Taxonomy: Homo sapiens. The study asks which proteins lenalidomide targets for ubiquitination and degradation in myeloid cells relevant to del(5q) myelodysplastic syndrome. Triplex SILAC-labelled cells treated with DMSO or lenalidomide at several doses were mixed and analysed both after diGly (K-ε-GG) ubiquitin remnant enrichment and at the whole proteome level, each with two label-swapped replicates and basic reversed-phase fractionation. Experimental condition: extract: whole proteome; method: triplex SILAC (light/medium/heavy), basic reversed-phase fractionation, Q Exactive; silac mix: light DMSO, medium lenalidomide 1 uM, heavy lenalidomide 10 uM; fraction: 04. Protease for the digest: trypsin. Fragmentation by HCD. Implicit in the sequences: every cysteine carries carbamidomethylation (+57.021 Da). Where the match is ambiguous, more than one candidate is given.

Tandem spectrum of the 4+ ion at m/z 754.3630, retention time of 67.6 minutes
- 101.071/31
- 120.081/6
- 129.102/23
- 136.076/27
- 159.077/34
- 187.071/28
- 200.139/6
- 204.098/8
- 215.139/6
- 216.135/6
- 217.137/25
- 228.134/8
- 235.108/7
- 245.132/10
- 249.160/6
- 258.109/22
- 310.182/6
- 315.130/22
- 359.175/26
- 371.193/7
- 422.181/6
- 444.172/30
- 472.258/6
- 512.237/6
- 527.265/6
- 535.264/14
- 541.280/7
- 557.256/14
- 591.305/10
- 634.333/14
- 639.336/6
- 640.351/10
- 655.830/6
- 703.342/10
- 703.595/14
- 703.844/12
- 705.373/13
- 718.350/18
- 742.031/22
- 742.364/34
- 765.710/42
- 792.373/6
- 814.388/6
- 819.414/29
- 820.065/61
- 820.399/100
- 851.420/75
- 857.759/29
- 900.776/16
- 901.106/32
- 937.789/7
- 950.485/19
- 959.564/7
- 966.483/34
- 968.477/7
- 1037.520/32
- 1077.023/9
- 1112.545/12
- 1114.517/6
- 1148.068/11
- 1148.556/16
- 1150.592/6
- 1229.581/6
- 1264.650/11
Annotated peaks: 820.399 y22+++ M+1 | 820.065 y22+++ | 765.710 y21+++ | 742.364 y20+++ M+1 | 966.483 y8 | 159.077 a2 | 901.106 y24+++ M+1 | 101.071 immonium Q | 444.172 b4 | 857.759 y23+++ | 819.414 y7 | 187.071 b2 | 136.076 immonium Y | 258.109 int QE | 742.031 y20+++ | 315.130 b3 | 718.350 y19+++ | 900.776 y24+++ | 634.333 y5 | 557.256 b5 | 535.264 y4 | 705.373 y6 | 1112.545 y20++ | 1148.068 y21++ | 591.305 y10++ | 1077.023 y19++ | 235.108 int YA | 371.193 int QEL | 120.081 immonium F | 792.373 y14++ | 216.135 int SK | 422.181 y3 | 655.830 y11++
Top candidate: DAQELYAAGENRLGTDESKFNAVLCSR
Estimated confidence: almost certain
Elemental formula: C126H200N38O46S
Share of listed intensity explained: 65%
Species: Homo sapiens
Measured neutral mass: 3013.423 Da
Order taken from the database: D1-A2, G9-L13, G14-D16, S18-K19, C25-R27